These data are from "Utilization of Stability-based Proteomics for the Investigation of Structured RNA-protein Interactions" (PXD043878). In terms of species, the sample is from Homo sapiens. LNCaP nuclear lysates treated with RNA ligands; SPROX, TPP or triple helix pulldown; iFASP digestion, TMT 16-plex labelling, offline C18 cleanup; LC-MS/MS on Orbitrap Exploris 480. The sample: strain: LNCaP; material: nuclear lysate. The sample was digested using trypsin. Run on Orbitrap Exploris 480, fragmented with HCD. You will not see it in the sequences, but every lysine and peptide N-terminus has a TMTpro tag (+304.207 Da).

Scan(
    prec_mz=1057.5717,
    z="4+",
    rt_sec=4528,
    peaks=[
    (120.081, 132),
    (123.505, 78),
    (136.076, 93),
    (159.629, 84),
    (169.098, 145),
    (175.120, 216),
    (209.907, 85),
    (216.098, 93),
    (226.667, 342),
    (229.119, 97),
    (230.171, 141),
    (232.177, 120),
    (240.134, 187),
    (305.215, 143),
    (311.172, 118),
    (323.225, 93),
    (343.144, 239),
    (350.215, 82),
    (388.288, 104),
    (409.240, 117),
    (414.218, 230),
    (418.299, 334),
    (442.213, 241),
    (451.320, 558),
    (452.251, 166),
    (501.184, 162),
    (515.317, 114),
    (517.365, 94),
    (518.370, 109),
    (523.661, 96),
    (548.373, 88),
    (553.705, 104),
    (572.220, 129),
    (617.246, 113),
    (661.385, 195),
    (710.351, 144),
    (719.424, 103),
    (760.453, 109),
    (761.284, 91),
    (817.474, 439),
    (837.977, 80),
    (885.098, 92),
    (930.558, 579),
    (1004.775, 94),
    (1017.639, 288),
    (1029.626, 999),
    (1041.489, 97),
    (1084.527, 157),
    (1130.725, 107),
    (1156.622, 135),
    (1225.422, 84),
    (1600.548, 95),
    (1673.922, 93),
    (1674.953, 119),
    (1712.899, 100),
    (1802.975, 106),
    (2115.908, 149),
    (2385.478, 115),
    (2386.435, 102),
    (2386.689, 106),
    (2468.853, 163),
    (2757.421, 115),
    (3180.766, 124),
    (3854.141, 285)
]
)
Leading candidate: IQDVGLVPMGGVMSGAVPAAAAQEAVEEDIPIAKER
Reliability: 0.90
Lower-ranked matches: none in contention
Chemical formula: C172[13C]14H310N44[15N]4O58S2
Calculated monoisotopic mass: 4226.2576 Da
Mass error: +0.0 ppm
Backbone bonds with an ion: 13 of 35
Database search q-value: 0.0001
Observed mass: 4226.258 Da
Order taken from the database: Q2-D3, P8-V12, M13-V17, P18-Q23, A25-D29, P31-E35
Peak identities: b(7) 1029.63, b(6) 930.56, b(5) 817.47, b(1) 418.30, y(6) 1017.64, internal PMGGV 442.21, internal PMGG 343.14, y(1) 175.12, b(3) 661.39, internal PAA 240.13, tag ion 305.22, y(19)^2 1156.62, internal PAAA 311.17, y(24) 2757.42, b(4) 760.45, y(7) 1130.73, y(13) 1802.98, internal SGA 216.10, y(12) 1673.92